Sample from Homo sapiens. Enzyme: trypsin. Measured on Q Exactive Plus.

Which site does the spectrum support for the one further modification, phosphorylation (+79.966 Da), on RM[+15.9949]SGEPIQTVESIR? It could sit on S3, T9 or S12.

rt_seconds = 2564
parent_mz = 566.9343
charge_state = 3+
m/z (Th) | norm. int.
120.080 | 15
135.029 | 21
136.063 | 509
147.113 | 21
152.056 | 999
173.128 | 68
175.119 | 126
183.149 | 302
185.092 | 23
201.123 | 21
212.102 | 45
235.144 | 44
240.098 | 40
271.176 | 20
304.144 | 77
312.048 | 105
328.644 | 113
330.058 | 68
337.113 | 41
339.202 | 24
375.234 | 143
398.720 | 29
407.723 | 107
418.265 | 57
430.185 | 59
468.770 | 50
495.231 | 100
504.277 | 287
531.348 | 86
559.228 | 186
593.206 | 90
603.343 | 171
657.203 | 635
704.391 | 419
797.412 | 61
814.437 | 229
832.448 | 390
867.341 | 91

The modification is placed on S3, which gives RM[+15.9949]S[+79.9663]GEPIQTVESIR. Localization to S3 is in line with b5 at 657.203, y6 at 704.391 and y7 at 832.448; localization to T9 is not. There is a fit between b5 at 657.203, y6 at 704.391 and y7 at 832.448 and S3, and none between b5 at 657.203, y6 at 704.391 and y7 at 832.448 and S12.

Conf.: near certain, 99%
Fragment annotation:
175.119  y1
375.234  y3
504.277  y4
603.343  y5
704.391  y6
832.448  y7
304.144  b2
657.203  b5
867.341  b7
271.176  y2-NH3
814.437  y7-H2O
407.723  y7-H2O++
430.185  b4-H3PO4
559.228  b5-H3PO4
593.206  b5-CH4SO
328.644  b6-H3PO4++
173.128  int. TV-CO
201.123  int. TV
339.202  int. PIQ